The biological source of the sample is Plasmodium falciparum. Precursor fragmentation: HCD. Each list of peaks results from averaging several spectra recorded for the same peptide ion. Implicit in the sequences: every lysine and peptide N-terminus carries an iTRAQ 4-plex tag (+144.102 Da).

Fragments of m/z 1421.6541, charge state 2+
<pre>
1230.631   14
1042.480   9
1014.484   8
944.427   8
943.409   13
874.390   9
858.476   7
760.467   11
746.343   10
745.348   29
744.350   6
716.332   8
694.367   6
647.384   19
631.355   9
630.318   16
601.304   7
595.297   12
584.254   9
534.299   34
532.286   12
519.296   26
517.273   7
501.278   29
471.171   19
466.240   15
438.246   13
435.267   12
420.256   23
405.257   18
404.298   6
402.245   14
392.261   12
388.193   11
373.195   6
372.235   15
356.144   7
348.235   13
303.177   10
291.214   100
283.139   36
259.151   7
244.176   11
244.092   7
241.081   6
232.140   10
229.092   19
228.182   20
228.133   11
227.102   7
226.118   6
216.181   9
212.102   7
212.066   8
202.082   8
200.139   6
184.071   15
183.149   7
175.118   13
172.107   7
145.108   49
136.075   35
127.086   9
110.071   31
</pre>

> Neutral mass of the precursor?
Evaluating 2 × (m/z − 1.00728) gives 2841.294 Da.

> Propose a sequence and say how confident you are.
VQEEDES[Phospho]VTEELPEEDIINEK
Estimated probability: 0.90
Runners-up: VQEEDESVT[Phospho]EELPEEDIINEK (0.10)
The doubt is over which residue is modified.

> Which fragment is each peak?
ion	m/z
y1	291.214
y2	420.256
y3	534.299
y4	647.384
y5	760.467
y9	1230.631
b1	244.176
b2	372.235
b3	501.278
b4	630.318
b5	745.348
b6	874.390
y2-H2O	402.245
y3-NH3	517.273
y6-NH3	858.476
b7-H3PO4	943.409
b8-H3PO4	1042.480
a1	216.181
internal PEE	356.144
internal PEED	471.171
internal PEEDI	584.254
intact tag	145.108
b5 iso1	746.343
b7-H3PO4 iso1	944.427

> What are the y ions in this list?
y1, y2, y3, y4, y5 and y9.

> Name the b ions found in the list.
b1, b2, b3, b4, b5 and b6.